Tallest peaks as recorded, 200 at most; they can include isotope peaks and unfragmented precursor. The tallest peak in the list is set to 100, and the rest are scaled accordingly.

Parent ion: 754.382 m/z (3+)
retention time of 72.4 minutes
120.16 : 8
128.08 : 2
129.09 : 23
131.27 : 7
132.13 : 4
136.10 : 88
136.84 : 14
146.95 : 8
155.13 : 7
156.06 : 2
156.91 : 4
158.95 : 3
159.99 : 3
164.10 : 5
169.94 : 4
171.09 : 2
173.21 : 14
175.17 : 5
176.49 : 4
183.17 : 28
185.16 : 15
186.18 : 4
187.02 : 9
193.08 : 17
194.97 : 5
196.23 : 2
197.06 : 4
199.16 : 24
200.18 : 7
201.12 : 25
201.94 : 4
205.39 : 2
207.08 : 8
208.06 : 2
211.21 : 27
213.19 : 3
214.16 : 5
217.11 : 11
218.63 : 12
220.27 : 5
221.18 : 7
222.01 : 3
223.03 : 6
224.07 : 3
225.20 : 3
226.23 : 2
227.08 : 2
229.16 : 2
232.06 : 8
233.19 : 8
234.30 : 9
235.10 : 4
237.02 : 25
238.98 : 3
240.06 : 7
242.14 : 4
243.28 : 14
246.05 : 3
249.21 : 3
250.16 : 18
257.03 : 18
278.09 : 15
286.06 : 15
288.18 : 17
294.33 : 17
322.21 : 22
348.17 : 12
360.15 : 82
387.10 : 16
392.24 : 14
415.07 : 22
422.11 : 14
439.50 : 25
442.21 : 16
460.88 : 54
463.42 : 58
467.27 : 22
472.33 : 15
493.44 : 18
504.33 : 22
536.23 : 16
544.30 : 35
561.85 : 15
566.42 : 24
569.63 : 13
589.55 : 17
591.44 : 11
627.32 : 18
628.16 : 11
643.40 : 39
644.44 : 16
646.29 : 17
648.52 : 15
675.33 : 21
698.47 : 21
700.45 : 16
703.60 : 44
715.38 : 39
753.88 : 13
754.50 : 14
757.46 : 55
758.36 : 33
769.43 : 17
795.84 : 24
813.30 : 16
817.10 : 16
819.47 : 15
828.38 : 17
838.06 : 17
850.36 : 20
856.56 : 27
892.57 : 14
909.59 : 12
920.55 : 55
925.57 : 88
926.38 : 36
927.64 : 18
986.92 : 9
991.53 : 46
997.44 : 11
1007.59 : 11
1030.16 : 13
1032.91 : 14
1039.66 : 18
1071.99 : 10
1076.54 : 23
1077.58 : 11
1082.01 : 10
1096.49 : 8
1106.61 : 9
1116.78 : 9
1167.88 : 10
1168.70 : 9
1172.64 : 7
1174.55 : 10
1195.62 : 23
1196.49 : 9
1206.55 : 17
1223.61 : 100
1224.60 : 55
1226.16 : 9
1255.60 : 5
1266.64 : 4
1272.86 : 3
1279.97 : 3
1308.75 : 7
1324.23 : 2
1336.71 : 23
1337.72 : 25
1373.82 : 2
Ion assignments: immonium F (120.16) | immonium Y (136.10) | b2-NH3 (211.21) | y2 (223.03) | b6^2 (322.21) | y3 (360.15) | b8^2 (460.88) | y9^2 (463.42) | b9^2 (504.33) | b5 (544.30) | y6-NH3 (627.32) | b6 (643.40) | y7 (715.38) | b7 (757.46) | b7 iso1 (758.36) | y8 (828.38) | b8 (920.55) | y9 (925.57) | y9 iso1 (926.38) | b9 (1007.59) | b10-H2O (1076.54) | b10-H2O iso1 (1077.58) | b11 (1223.61) | b11 iso1 (1224.60) | b12 (1336.71)
Interpretation: RATNTVNYSSELPLAQGVHFG [almost certain, 99%]
Chemical formula: C99H153N29O32
Monoisotopic mass: 2260.1236 Da
Backbone bonds with an ion: 11 of 20
From protein: aldehyde dehydrogenase (NAD(+)) (pcd, I7G4T8)
Protein positions: 507-527
Organism: Mycolicibacterium smegmatis
Neutral mass: 2260.124 Da

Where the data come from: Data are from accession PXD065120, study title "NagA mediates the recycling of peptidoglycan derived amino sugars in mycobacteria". The material is from Mycolicibacterium smegmatis. Experimental condition: material: whole cells; medium: Middlebrook 7H9; time: mid-exponential phase (OD600 0.8); genotype: wild type. Peptides were produced with trypsin as the protease. Source instrument: Orbitrap Fusion. The fragment scans are low resolution (about ±0.5 m/z).